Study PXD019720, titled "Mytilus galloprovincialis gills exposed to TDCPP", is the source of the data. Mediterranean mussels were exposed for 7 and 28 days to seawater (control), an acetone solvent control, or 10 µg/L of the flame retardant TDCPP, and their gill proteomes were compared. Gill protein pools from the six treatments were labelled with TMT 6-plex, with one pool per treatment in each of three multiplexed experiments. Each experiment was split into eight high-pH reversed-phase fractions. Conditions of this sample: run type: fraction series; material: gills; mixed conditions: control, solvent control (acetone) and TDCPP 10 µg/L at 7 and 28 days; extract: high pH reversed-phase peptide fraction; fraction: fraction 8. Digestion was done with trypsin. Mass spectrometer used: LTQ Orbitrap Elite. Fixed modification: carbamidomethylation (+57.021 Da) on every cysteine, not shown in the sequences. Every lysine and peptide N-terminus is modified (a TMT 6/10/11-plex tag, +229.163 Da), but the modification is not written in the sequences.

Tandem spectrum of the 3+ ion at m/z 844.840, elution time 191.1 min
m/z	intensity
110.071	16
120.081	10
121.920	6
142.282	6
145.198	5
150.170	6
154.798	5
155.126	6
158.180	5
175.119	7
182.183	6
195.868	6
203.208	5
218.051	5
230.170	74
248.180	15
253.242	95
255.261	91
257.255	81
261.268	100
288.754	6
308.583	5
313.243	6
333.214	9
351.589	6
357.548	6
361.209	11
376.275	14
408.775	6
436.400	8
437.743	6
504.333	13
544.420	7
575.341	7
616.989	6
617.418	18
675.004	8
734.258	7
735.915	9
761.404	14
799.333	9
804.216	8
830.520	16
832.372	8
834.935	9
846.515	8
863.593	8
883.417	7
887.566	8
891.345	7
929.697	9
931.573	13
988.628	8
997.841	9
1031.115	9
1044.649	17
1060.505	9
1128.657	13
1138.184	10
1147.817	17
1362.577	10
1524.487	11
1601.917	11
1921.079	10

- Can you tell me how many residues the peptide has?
  16 residues.

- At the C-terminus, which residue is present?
  K, that is, lysine.

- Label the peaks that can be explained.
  [(376.275, "y1 +K"), (504.333, "y2 +Q"), (617.418, "y3 +L"), (830.520, "y5 +NV"), (931.573, "y6 +T"), (1044.649, "y7 +L"), (361.209, "b1 +M"), (575.341, "b3 +LT"), (761.404, "b5 +GE"), (1601.917, "b10"), (735.915, "b9-H2O²⁺"), (333.214, "a1"), (230.170, "whole tag")]

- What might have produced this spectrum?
  * MLTGELKQELTNVLQK (confidence 0.99)